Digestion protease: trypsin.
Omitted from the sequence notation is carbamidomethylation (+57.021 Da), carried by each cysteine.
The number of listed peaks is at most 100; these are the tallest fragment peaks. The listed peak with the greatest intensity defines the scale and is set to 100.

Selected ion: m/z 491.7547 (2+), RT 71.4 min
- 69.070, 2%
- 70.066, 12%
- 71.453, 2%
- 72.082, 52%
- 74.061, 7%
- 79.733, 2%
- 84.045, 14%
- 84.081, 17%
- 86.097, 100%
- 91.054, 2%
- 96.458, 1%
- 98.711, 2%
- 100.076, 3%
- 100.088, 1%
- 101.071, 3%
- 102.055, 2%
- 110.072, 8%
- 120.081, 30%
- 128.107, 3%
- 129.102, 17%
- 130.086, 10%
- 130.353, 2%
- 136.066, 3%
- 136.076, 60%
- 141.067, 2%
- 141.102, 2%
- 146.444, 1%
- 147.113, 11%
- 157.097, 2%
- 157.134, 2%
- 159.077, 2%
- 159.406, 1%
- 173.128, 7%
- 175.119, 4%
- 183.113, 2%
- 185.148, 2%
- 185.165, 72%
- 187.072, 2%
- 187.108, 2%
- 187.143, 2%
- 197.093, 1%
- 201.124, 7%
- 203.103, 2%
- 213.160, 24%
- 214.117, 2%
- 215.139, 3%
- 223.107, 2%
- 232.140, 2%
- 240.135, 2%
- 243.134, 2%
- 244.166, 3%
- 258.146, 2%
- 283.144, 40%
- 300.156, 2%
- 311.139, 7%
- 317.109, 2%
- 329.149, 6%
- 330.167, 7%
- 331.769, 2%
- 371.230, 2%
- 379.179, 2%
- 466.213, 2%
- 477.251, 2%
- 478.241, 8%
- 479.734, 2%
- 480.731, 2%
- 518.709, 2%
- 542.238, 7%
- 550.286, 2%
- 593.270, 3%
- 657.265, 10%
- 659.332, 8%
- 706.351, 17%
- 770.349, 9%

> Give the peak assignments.
175.12 -> y1 +R, 232.14 -> y2 +G, 379.18 -> y3 +M[Oxidation], 542.24 -> y4 +Y, 657.27 -> y5 +D, 770.35 -> y6 +L, 213.16 -> b2 +IV, 478.24 -> y4-CH4SO, 593.27 -> y5-CH4SO, 706.35 -> y6-CH4SO, 185.17 -> a2, 72.08 -> immonium V, 86.10 -> immonium L/I, 136.08 -> immonium Y

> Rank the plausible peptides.
IVLDYM[Oxidation]GR, 99%

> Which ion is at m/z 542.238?
m/z 542.238: y4, the last 4 residues (YMGR), charge 1+.

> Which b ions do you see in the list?
b2.